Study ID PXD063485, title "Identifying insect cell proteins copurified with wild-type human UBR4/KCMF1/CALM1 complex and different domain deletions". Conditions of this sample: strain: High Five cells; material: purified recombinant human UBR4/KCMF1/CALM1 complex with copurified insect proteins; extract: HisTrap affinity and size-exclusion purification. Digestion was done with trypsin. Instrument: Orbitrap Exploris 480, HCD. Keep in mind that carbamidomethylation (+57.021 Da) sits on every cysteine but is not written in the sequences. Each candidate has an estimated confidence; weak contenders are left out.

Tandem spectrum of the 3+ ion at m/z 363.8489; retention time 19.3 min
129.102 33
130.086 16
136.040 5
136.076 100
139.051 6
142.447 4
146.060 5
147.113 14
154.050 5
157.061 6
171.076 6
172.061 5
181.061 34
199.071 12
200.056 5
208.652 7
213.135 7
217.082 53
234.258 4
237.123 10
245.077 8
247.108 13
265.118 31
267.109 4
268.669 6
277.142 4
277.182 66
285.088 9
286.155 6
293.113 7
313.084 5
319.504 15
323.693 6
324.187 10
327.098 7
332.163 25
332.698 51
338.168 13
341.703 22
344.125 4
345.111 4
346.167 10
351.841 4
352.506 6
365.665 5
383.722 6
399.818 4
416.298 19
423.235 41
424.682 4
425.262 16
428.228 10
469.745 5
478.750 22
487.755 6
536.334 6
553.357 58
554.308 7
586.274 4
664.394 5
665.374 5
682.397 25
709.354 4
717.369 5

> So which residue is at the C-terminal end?
K = lysine.

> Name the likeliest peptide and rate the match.
DEYEHRLK [0.99]

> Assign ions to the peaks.
129.102 [y1-H2O], 130.086 [y1-NH3], 136.076 [imm Y], 147.113 [y1], 208.652 [y3^2], 217.082 [a2], 245.077 [b2], 265.118 [internal EY-CO], 267.109 [internal EH], 268.669 [y4-NH3^2], 277.182 [y4^2], 293.113 [internal EY], 332.698 [y5-H2O^2], 341.703 [y5^2], 416.298 [y3], 423.235 [y6^2], 478.750 [y7-H2O^2], 487.755 [y7^2], 536.334 [y4-NH3], 553.357 [y4], 586.274 [internal YEHR], 664.394 [y5-H2O], 665.374 [y5-NH3], 682.397 [y5]

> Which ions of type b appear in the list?
b2.

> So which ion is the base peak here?
Peak at m/z 136.076, assigned imm Y: the immonium ion of tyrosine.

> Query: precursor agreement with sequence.
The computed m/z is 363.8490; the error is therefore -0.2 ppm.